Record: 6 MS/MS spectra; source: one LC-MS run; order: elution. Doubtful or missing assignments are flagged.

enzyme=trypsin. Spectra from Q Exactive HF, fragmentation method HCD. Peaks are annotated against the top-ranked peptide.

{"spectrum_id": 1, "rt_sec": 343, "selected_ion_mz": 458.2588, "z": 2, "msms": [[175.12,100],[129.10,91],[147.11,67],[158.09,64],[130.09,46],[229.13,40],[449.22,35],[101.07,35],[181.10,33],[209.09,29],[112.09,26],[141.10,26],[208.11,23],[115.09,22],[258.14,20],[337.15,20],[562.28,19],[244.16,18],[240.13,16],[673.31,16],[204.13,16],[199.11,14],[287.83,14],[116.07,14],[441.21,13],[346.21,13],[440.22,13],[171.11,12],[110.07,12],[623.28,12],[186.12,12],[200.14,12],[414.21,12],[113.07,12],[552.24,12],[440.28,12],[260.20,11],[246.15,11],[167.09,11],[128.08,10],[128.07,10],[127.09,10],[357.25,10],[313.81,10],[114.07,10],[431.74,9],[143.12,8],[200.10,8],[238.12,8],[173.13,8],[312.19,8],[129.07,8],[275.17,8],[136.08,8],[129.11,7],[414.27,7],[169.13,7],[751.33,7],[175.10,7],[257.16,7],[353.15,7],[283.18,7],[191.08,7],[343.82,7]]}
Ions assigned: none
Proposed peptide: unknown

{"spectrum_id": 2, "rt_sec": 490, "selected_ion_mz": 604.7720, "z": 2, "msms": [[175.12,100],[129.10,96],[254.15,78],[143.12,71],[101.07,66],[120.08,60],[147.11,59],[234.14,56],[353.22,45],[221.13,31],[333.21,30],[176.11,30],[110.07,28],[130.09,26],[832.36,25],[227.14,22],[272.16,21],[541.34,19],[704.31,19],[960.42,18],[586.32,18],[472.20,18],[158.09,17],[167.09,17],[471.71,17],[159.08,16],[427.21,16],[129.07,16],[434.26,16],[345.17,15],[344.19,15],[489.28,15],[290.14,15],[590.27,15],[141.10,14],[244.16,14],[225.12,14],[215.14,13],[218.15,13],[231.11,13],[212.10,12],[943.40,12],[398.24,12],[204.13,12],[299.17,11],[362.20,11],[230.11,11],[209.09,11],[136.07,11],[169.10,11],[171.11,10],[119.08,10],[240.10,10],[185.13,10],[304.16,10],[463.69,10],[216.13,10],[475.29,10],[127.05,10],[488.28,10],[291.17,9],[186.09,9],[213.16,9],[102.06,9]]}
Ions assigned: 101.07 [Q immonium]; 110.07 [H immonium]; 120.08 [F immonium]; 136.07 [Y immonium]; 158.09 [y1-NH3]; 175.12 [y1]; 221.13 [a2]; 231.11 [b2-H2O]; 290.14 [y2]; 427.21 [y3]; 471.71 [y7-H2O^2]; 472.20 [y7-NH3^2]; 590.27 [y4]; 704.31 [y5]; 832.36 [y6]; 943.40 [y7-NH3]; 960.42 [y7]
Proposed peptide: FTQQNYHDR
Probability correct: 98%
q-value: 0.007

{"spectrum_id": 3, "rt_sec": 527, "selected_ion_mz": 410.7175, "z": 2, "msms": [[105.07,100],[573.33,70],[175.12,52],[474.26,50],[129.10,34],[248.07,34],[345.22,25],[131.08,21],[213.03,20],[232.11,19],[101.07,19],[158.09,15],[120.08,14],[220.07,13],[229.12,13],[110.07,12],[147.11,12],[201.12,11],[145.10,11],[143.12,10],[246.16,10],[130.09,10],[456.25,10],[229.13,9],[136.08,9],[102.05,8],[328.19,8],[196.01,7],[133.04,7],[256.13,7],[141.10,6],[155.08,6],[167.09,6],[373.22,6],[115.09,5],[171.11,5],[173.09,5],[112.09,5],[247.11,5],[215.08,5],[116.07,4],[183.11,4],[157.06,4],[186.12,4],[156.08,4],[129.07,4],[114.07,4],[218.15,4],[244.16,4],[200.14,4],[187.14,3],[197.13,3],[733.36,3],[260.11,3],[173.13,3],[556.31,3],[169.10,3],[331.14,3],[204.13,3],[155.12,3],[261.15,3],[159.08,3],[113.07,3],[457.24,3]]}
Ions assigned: none
Proposed peptide: not identified

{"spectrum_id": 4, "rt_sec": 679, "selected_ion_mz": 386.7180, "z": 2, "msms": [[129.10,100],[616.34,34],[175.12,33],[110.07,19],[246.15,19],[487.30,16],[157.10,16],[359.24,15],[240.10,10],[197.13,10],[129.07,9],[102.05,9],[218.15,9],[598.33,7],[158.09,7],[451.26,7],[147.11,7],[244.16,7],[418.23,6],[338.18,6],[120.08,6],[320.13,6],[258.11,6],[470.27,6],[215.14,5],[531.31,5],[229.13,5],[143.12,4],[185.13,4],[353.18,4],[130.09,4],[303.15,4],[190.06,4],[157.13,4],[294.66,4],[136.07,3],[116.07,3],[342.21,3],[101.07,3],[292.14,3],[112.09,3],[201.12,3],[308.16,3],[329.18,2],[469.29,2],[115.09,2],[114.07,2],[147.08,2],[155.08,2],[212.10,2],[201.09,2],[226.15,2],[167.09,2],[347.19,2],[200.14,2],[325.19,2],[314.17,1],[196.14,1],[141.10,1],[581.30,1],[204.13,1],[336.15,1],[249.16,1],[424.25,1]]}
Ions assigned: 101.07 [Q immonium]; 102.05 [E immonium]; 112.09 [R-NH3 immonium]; 129.10 [a2]; 157.10 [b2]; 157.13 [internal-LA-CO]; 158.09 [y1-NH3]; 175.12 [y1]; 185.13 [internal-LA]; 229.13 [y2-NH3]; 240.10 [internal-EQ-H2O]; 246.15 [y2]; 258.11 [internal-EQ]; 342.21 [y3-NH3]; 359.24 [y3]; 469.29 [y4-H2O]; 470.27 [y4-NH3]; 487.30 [y4]; 616.34 [y5]
Proposed peptide: GVEQLAR
Probability correct: 85%
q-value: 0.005

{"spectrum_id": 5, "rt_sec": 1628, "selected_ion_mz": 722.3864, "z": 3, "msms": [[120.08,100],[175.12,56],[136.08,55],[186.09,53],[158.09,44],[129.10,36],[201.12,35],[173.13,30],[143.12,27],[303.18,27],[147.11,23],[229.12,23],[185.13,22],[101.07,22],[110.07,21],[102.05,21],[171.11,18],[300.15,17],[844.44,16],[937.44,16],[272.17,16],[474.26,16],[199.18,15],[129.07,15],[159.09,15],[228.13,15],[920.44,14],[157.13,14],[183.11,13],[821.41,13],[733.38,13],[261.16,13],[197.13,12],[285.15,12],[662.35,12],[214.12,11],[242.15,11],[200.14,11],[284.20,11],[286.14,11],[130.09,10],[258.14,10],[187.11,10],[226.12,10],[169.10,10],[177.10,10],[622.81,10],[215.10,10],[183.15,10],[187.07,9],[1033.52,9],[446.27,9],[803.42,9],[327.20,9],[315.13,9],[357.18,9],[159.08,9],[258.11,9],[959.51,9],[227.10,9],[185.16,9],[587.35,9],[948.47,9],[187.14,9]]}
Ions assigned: none
Proposed peptide: no reliable match

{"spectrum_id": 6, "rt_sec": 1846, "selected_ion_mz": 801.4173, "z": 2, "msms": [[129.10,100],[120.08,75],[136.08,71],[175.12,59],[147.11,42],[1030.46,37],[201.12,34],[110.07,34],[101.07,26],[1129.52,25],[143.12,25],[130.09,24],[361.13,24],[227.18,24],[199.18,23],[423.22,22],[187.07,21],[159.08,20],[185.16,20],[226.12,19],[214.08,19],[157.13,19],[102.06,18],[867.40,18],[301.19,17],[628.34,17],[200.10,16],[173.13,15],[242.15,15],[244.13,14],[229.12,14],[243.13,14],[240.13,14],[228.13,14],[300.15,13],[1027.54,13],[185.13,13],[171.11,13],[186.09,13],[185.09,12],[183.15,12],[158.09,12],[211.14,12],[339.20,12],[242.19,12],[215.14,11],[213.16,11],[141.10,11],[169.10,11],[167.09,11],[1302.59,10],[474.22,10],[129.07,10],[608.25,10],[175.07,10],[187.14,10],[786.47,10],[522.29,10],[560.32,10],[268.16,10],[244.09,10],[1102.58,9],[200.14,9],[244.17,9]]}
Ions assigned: none
Proposed peptide: no reliable match